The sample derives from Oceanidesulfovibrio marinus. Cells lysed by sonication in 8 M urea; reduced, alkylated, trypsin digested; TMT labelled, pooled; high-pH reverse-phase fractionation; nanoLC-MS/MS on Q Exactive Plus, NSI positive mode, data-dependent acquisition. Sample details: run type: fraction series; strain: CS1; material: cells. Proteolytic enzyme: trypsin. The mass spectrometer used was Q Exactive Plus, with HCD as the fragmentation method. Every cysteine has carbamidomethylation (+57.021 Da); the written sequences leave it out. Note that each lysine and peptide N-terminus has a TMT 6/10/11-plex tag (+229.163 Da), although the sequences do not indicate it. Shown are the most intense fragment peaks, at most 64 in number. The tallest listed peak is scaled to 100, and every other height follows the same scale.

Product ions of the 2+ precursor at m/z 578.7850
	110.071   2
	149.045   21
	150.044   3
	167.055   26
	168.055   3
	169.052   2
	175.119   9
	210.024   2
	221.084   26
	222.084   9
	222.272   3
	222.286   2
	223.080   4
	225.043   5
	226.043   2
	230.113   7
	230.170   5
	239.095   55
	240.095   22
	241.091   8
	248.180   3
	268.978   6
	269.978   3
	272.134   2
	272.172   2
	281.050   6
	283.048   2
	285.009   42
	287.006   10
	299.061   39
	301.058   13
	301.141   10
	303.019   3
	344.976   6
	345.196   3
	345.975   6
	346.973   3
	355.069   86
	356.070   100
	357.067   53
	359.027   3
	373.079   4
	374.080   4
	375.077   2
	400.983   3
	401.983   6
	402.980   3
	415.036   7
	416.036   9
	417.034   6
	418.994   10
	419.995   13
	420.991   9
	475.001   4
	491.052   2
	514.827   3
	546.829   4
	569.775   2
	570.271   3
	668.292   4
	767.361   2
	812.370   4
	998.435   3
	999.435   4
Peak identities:
175.119	y1 +R
812.370	y6
345.196	b1 +D
668.292	b3 +YC
767.361	b4 +V
272.134	y2-NH3
569.775	precursor-H2O++
570.271	precursor-NH3++
230.170	tag ion
Rank 1: DYCVTNR (0.30)
Precursor neutral mass: 1155.555 Da